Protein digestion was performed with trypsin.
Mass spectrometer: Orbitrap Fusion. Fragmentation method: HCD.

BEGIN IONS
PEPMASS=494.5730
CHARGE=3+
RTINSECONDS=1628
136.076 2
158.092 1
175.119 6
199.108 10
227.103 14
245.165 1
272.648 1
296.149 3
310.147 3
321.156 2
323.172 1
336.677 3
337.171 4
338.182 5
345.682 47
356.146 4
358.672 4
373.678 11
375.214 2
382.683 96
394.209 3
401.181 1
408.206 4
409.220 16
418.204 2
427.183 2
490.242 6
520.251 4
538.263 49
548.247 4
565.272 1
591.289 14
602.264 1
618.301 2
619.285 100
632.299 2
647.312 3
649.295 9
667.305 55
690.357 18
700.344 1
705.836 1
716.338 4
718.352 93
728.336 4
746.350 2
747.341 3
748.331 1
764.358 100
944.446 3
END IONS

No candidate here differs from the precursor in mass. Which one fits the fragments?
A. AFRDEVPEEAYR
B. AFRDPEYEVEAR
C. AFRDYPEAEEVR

Pick A, AFRDEVPEEAYR. How many b and y ions match? 16 for A, 7 for B and 5 for C.

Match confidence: firm
Matched peaks: 175.119 is y1+, 338.182 is y2+, 409.220 is y3+, 538.263 is y4+, 667.305 is y5+, 764.358 is y6+, 382.683 is y6++, 632.299 is y10++, 705.836 is y11++, 375.214 is b3+, 490.242 is b4+, 619.285 is b5+, 310.147 is b5++, 718.352 is b6+, 408.206 is b7++, 944.446 is b8+, 158.092 is y1-NH3+, 321.156 is y2-NH3+, 520.251 is y4-H2O+, 649.295 is y5-H2O+, 746.350 is y6-H2O+, 373.678 is y6-H2O++, 602.264 is b5-NH3+, 700.344 is b6-H2O+, 591.289 is a5+, 690.357 is a6+, 199.108 is int. PE-CO, 227.103 is int. PE, 356.146 is int. PEE, 401.181 is int. RDE, 427.183 is int. PEEA, 548.247 is int. FRDE, 136.076 is imm. Y